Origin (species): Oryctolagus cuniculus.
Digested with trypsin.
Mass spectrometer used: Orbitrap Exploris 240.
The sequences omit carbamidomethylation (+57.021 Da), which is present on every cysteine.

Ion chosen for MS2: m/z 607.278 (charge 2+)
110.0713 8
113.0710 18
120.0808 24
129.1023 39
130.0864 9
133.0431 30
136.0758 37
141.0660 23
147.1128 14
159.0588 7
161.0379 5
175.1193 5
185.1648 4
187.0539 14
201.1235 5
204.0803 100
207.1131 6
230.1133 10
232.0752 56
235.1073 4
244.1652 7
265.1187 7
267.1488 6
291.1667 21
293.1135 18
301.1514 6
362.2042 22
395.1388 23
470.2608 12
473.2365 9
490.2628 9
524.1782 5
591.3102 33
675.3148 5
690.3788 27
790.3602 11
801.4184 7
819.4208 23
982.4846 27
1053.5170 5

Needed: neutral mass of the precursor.
The neutral mass is 1212.541 Da, from (m/z − 1.00728) × 2.

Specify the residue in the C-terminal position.
Lysine (K).

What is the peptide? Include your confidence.
CAYEVTQASGK 0.99

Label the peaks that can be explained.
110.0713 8 ?
113.0710 18 ?
120.0808 24 ?
129.1023 39 y1-H2O
130.0864 9 y1-NH3
133.0431 30 a1
136.0758 37 imm Y
141.0660 23 ?
147.1128 14 y1
159.0588 7 ?
161.0379 5 ?
175.1193 5 ?
185.1648 4 ?
187.0539 14 ?
201.1235 5 internal VT
204.0803 100 a2
207.1131 6 internal AY-CO
230.1133 10 internal TQ
232.0752 56 b2
235.1073 4 internal AY
244.1652 7 ?
265.1187 7 internal YE-CO
267.1488 6 ?
291.1667 21 y3
293.1135 18 internal YE
301.1514 6 internal TQA
362.2042 22 y4
395.1388 23 b3
470.2608 12 ?
473.2365 9 y5-NH3
490.2628 9 y5
524.1782 5 b4
591.3102 33 y6
675.3148 5 ?
690.3788 27 y7
790.3602 11 ?
801.4184 7 y8-H2O
819.4208 23 y8
982.4846 27 y9
1053.5170 5 y10